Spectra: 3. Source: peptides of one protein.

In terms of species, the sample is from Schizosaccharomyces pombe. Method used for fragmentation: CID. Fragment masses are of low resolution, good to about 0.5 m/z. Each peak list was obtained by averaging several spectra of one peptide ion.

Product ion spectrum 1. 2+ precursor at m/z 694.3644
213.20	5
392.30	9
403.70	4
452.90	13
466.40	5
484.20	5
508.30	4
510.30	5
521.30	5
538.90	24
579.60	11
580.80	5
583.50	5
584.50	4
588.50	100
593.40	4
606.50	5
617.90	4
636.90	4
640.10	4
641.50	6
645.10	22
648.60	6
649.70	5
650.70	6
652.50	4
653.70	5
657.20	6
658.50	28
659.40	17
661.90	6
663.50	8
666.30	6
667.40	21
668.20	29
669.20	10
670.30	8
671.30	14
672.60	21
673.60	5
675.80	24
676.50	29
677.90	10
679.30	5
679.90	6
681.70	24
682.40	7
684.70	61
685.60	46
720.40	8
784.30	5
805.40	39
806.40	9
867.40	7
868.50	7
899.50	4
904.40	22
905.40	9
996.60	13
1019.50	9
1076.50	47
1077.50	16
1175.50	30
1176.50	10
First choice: VLVGDVHFESASK (0.99)
Explained peaks: y(4) at 392.30, y(5) at 521.30, y(6) at 668.20, y(7) at 805.40, y(8) at 904.40, y(8) 2+ at 452.90, y(9) at 1019.50, y(9) 2+ at 510.30, y(10) at 1076.50, y(10) 2+ at 538.90, y(11) at 1175.50, y(11) 2+ at 588.50, y(12) 2+ at 645.10, b(2) at 213.20, b(5) at 484.20, b(7) at 720.40, b(8) at 867.40, b(9) at 996.60, y(6) M+1 at 669.20, y(7) M+1 at 806.40, y(8) M+1 at 905.40, y(10) M+1 at 1077.50, y(11) M+1 at 1176.50

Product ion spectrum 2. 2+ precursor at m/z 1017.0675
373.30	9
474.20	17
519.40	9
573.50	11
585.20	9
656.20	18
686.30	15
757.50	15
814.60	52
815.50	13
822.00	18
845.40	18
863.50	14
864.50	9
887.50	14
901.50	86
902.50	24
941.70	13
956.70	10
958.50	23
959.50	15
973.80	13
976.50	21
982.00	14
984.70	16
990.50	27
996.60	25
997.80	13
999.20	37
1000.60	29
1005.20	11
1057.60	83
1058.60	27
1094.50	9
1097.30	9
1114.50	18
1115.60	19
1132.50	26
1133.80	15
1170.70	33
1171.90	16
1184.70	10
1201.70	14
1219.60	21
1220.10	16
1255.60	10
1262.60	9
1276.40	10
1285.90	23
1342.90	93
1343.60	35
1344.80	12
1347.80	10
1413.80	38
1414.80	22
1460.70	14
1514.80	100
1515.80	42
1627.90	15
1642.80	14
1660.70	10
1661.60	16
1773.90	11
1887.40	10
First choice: YGNAITAGDLGVSGALTVLLK (0.99)
Explained peaks: y(3) at 373.30, y(5) at 573.50, y(6) at 686.30, y(7) at 757.50, y(9) at 901.50, y(10) at 1000.60, y(11) at 1057.60, y(12) at 1170.70, y(14) at 1342.90, y(15) at 1413.80, y(16) at 1514.80, y(17) at 1627.90, b(9) at 863.50, b(10) at 976.50, b(12) at 1132.50, b(13) at 1219.60, b(16) at 1460.70, b(18) at 1660.70, b(19) at 1773.90, b(9)-H2O at 845.40, b(10)-H2O at 958.50, b(12)-H2O at 1114.50, b(12)-NH3 at 1115.60, b(18)-H2O at 1642.80, y(8) or y(17) 2+ at 814.60, b(9) M+1 at 864.50, y(9) M+1 at 902.50, b(10)-H2O M+1 at 959.50, y(11) M+1 at 1058.60, y(15) M+1 at 1414.80, y(16) M+1 at 1515.80

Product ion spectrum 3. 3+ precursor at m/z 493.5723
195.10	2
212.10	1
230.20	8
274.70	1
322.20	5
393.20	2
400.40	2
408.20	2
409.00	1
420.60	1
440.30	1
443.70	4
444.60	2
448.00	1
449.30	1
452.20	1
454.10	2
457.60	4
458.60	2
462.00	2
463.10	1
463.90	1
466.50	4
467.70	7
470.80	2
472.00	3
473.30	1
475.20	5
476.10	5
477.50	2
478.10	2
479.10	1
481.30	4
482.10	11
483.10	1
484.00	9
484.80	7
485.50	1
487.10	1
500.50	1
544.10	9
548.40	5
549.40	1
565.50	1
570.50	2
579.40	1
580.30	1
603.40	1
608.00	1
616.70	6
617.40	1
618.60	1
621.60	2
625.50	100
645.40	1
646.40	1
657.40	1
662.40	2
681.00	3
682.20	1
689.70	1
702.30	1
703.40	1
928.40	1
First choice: TQYSLSHNPEFR (0.99)
Explained peaks: y(2) at 322.20, y(4) at 548.40, y(7) 2+ at 443.70, y(9) 2+ at 544.10, y(10) 2+ at 625.50, b(2) at 230.20, b(8) 2+ at 466.50, y(4) M+1 at 549.40

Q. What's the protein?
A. C-1-tetrahydrofolate synthase, mitochondrial (ade9, O43007).

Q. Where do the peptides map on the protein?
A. VLVGDVHFESASK (278-290), YGNAITAGDLGVSGALTVLLK (624-644), TQYSLSHNPEFR (905-916).

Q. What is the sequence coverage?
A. In residues: 46 of 972, or 5%.